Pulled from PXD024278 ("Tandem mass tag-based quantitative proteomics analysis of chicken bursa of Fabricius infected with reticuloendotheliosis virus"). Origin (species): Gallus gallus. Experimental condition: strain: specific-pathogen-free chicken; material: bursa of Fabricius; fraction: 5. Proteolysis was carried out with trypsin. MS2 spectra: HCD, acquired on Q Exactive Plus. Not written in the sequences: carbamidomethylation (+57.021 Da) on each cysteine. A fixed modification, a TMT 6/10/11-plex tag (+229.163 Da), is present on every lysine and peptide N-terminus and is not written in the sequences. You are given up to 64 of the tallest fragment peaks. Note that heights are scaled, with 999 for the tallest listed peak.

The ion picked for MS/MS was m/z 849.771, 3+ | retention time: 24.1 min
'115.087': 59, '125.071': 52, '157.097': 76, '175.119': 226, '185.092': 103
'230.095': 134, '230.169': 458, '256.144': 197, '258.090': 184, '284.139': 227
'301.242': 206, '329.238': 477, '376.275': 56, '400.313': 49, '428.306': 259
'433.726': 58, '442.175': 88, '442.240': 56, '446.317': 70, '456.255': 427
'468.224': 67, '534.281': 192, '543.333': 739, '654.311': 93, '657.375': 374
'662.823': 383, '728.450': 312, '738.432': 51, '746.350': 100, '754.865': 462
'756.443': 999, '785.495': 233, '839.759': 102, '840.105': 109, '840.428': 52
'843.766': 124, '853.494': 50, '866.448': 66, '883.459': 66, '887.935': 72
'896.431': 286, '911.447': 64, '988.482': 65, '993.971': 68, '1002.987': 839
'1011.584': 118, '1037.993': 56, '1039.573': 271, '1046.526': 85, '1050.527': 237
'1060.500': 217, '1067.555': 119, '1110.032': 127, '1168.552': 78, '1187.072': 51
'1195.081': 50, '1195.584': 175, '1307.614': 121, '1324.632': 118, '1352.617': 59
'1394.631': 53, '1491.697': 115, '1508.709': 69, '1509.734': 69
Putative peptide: VVN[+0.9840]GGVPWPSPCPSPSSRPPSR (confidence 99%)
Modified residues: deamidation on N3 | Matched intensity: 86% | Organism: Gallus gallus | Measured neutral mass: 2546.291 Da
Fragment matches: b6+ (756.443) | y19++ (1002.987) | b3+ (543.333) | b1+ (329.238) | y14++ (754.865) | whole tag (230.169) | y4+ (456.255) | y12++ (662.823) | b5+ (657.375) | a6+ (728.450) | y16++ (896.431) | b8+ (1039.573) | b2+ (428.306) | y10-NH3+ (1050.527) | int PW (284.139) | y1+ (175.119) | y20++ (1060.500) | a1+ (301.242) | int PW-CO (256.144) | y10++ (534.281) | int PC (258.090) | int PC-CO (230.095) | y21++ (1110.032) | prec-H2O+++ (843.766) | y12-NH3+ (1307.614) | y10+ (1067.555) | a8+ (1011.584) | y12+ (1324.632) | y14-NH3+ (1491.697) | int PS (185.092) | y14-NH3++ (746.350) | y12-NH3++ (654.311) | int PSPC (442.175) | b18++ (1046.526) | int GV (157.097) | y14+ (1508.709) | int PWPS (468.224) | y8-NH3+ (866.448) | y8-NH3++ (433.726) | y8++ (442.240) | y13-NH3+ (1394.631) | b6-H2O+ (738.432) | b7+ (853.494) | a2+ (400.313)